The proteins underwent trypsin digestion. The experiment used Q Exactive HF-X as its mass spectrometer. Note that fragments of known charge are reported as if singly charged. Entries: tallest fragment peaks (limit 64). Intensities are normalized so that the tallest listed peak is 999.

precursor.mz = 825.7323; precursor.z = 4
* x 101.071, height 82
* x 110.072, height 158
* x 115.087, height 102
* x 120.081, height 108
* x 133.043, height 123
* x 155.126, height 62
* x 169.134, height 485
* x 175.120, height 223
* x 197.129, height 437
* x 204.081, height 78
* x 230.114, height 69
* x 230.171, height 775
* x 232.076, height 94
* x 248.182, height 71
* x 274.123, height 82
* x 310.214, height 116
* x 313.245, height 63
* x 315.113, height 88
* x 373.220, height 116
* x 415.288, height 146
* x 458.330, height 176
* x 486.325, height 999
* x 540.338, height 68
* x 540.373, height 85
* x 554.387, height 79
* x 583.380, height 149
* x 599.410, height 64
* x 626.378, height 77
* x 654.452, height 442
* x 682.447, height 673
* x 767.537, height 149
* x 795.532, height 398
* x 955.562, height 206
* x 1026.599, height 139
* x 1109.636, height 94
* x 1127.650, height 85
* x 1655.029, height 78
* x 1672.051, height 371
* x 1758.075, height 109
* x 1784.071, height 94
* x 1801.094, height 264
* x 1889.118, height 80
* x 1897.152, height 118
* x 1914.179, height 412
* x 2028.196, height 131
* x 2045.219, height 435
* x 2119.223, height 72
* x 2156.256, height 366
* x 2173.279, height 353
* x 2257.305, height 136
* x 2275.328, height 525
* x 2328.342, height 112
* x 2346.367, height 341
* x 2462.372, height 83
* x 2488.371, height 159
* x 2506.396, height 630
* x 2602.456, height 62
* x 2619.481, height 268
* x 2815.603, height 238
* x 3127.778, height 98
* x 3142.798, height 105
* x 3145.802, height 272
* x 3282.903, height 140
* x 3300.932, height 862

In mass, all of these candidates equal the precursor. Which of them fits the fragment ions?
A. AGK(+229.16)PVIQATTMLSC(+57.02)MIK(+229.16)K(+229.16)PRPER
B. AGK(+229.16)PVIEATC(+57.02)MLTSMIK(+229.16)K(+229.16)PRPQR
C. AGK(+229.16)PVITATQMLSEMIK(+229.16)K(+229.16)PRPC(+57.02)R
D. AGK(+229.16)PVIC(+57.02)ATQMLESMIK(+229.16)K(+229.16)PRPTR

Option D, AGK(+229.16)PVIC(+57.02)ATQMLESMIK(+229.16)K(+229.16)PRPTR. Matches among the b and y ions: 5 for A, 5 for B, 5 for C and 15 for D.

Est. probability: 0.99
Ion assignments:
a2: 101.071
imm. C(cam): 133.043
int PV-CO: 169.134
y1: 175.120
int PV: 197.129
int C(+57.02)A-CO: 204.081
int TQ: 230.114
intact tag: 230.171
int C(+57.02)A: 232.076
int IC(+57.02): 274.123
int PVI: 310.214
y3: 373.220
int GK(+229.16): 415.288
a3: 458.330
b3: 486.325
int K(+229.16)PV: 554.387
b4: 583.380
y5: 626.378
a5: 654.452
b5: 682.447
a6: 767.537
b6: 795.532
b7: 955.562
b8: 1026.599
b9-H2O: 1109.636
b9: 1127.650
y10-NH3: 1655.029
y10: 1672.051
y11-NH3: 1784.071
y11: 1801.094
y12-NH3: 1897.152
y12: 1914.179
y13-NH3: 2028.196
y13: 2045.219
y14-NH3: 2156.256
y14: 2173.279
y15-NH3: 2257.305
y16-NH3: 2328.342
y17-NH3: 2488.371